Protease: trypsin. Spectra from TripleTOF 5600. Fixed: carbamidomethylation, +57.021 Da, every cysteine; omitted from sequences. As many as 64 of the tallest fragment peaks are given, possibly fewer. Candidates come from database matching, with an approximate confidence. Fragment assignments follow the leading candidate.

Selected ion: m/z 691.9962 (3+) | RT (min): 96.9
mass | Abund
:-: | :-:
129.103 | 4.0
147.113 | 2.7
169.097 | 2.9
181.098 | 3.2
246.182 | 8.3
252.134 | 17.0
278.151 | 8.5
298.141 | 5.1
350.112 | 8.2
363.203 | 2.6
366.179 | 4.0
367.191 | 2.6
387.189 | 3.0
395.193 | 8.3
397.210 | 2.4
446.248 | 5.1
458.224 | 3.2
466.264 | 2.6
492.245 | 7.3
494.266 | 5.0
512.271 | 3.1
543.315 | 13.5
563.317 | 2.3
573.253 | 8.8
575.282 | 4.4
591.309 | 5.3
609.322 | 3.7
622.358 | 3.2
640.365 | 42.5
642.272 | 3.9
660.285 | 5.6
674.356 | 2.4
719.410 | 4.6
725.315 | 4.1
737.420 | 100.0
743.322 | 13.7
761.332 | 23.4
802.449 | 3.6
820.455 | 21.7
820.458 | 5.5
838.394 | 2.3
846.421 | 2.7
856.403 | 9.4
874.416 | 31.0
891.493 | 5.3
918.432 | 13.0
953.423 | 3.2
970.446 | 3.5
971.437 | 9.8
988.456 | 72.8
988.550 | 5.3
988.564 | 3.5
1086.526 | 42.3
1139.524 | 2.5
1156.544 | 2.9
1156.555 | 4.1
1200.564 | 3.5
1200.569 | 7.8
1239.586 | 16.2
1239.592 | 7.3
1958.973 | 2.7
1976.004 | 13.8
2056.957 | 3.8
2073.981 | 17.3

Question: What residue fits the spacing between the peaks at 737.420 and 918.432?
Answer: The spacing comes out at 181.012. That corresponds to threonine (T) with phosphorylation, residue mass 181.014.

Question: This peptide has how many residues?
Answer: Residues: 19.

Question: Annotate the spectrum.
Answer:
ion	m/z
y1 +K	147.113
y2 +V	246.182
y5 +PAE	543.315
y6 +P	640.365
y7 +P	737.420
y8 +T(ph)	918.432
y10 +PA	1086.526
y11 +N	1200.564
b3 +KEE	387.189
b4 +A	458.224
b5 +D	573.253
b6 +S	660.285
b7 +T	761.332
b8 +I	874.416
b9 +N	988.456
b11 +PA	1156.544
y1-18	129.103
y6-18	622.358
y7-18	719.410
y8-98	820.455
y9-98	891.493
y9-98^2	446.248
y10-98	988.550
b6-18	642.272
b7-18	743.322
b8-18	856.403
b9-18	970.446
b9-17	971.437
b11-17	1139.524
b12-98	1239.586
a8	846.421
precursor	2073.981
int(PA)	169.097
int(PAE)	298.141
int(PAT(ph))	350.112
int(PPPA)	363.203
int(PPAE)	395.193
int(PAEV)	397.210
int(PPPAE)	492.245

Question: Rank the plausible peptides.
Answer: KEEADSTINPAT(ph)PPPAEVK
Certainty: 99%

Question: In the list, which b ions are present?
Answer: b3, b4, b5, b6, b7, b8, b9 and b11.

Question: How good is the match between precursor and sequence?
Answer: Theory gives m/z 691.9962; the error is then 0.0 ppm.